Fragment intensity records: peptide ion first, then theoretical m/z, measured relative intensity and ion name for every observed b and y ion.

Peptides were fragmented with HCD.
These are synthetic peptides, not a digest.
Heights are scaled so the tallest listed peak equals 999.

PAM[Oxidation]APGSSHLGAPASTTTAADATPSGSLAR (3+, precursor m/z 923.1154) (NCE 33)
169.097	362	b2+
175.119	159	y1+
316.133	551	b3+
344.193	85	y7++
387.170	389	b4+
511.740	101	b11++
547.258	120	b12++
590.326	61	y6+
631.303	72	b14++
687.378	999	y7+
788.426	306	y8+
852.367	74	b9+
859.463	744	y9+
965.451	122	b10+
974.490	608	y10+
1045.527	686	y11+
1093.510	284	b12+
1116.564	505	y12+
1191.088	140	y26++
1217.612	335	y13+
1318.660	159	y14+
1419.707	78	y15+
1506.740	165	y16+
1674.829	174	y18+
1802.888	68	y20+

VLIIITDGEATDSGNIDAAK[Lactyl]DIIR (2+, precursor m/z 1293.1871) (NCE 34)
175.119	284	y1+
213.160	653	b2+
288.203	98	y2+
326.244	999	b3+
401.287	207	y3+
439.328	473	b4+
516.314	149	y4+
716.430	163	y5+
858.504	378	y7+
973.531	226	y8+
1257.680	188	y11+
1344.712	332	y12+
1459.739	161	y13+
1560.786	148	y14+
1631.823	220	y15+
1817.888	199	y17+

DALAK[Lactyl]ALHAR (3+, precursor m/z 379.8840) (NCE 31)
175.119	331	y1+
187.071	414	b2+
192.111	38	y3++
246.156	144	y2+
248.653	38	y4++
284.172	67	y5++
300.155	334	b3+
371.193	34	b4+
383.215	300	y3+
384.230	678	y6++
419.748	999	y7++
476.290	509	y8++
496.299	390	y4+
567.336	853	y5+
571.309	13	b5+
642.346	3	b6+
755.430	1	b7+
767.452	203	y6+
838.489	116	y7+

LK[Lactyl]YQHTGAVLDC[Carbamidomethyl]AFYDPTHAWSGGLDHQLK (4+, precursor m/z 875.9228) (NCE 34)
147.113	117	y1+
260.197	94	y2+
314.207	507	b2+
371.698	47	b5++
388.255	141	y3+
422.222	25	b6++
450.732	192	b7++
477.271	55	b3+
477.754	49	y9++
486.251	710	b8++
525.314	499	y4+
535.785	281	b9++
592.327	50	b10++
605.329	56	b4+
606.312	39	y11++
640.341	102	y5+
649.841	233	b11++
674.841	270	y12++
725.365	55	y13++
729.856	50	b12++
742.388	150	b5+
773.892	999	y14++
810.447	62	y7+
831.405	322	y15++
843.436	126	b6+
867.468	260	y8+
900.457	135	b7+
912.937	473	y16++
954.500	490	y9+
971.495	960	b8+
977.954	43	b16++
986.471	682	y17++
1021.990	429	y18++
1070.563	968	b9+
1140.580	532	y10+
1183.647	207	b10+
1211.617	547	y11+
1298.674	356	b11+
1301.113	86	y23++
1348.676	158	y12+
1449.723	61	y13+
1546.776	286	y14+
1661.803	60	y15+
1824.866	31	y16+

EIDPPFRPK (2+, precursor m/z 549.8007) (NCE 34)
147.113	140	y1+
243.134	60	b2+
244.166	51	y2+
322.698	177	y5++
358.161	23	b3+
371.224	827	y6++
400.267	22	y3+
428.737	58	y7++
485.279	13	y8++
547.335	63	y4+
644.388	564	y5+
741.441	999	y6+
856.468	122	y7+